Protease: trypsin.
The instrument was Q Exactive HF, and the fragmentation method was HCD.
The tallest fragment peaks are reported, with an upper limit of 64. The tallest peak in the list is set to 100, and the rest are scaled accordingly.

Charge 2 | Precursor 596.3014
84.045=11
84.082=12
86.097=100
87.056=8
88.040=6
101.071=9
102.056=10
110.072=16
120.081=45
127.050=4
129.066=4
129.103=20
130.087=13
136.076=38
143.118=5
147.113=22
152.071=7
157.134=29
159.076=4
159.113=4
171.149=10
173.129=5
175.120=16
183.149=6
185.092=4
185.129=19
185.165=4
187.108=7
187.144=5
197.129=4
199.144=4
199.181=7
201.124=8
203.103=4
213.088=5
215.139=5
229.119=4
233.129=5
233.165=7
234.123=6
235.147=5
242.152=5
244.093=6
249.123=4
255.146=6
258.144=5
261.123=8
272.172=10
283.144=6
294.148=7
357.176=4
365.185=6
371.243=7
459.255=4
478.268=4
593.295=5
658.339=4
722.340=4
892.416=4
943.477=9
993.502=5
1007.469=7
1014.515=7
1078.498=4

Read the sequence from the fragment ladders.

The uncharged mass of the precursor at m/z 596.3014 (2+) is 1190.588 Da.

Start at 19.018 (water plus a proton) and follow the y series from the C-terminus:
y1 147.113: +128.095 = K
y2 294.148: +147.035 = M(+15.99)
y3 365.185: +71.037 = A
y4 478.268: +113.083 = L/I
y5 593.295: +115.027 = D
y6 722.340: +129.045 = E
y(n) 1007.469: +285.129 = perhaps E + R, or V + W (order unknown)
y(n) 1078.498: +71.029 = A
Last y ion to whole peptide (MH+): 113.10 = L/I

b ladder (N-terminus first), start = proton (1.007):
b2 185.129: +184.122 = perhaps A + L/I (order unknown)
b3 242.152: +57.023 = G
b4 357.176: +115.024 = D

Given the precursor mass, the b ion at 357.176 and the y ion at 722.340 break bonds that are 113.09 apart: L/I

This spectrum was matched to IAGDLEDLAM[Oxidation]K, which has a computed mass of 1190.585 Da. Telling L from I takes more than these masses.

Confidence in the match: 0.99
Fragment ions: 84.045 = Imm-E-H2O, 84.082 = Imm-K-NH3, 86.097 = Imm-L/I, 88.040 = Imm-D, 102.056 = Imm-E, 129.103 = y1-H2O, 130.087 = y1-NH3, 147.113 = y1, 157.134 = a2, 185.129 = b2, 242.152 = b3, 244.093 = int. AGD, 294.148 = y2, 357.176 = b4, 365.185 = y3, 478.268 = y4, 593.295 = y5, 658.339 = y6-CH4SO, 722.340 = y6, 943.477 = y9-CH4SO, 1007.469 = y9, 1014.515 = y10-CH4SO, 1078.498 = y10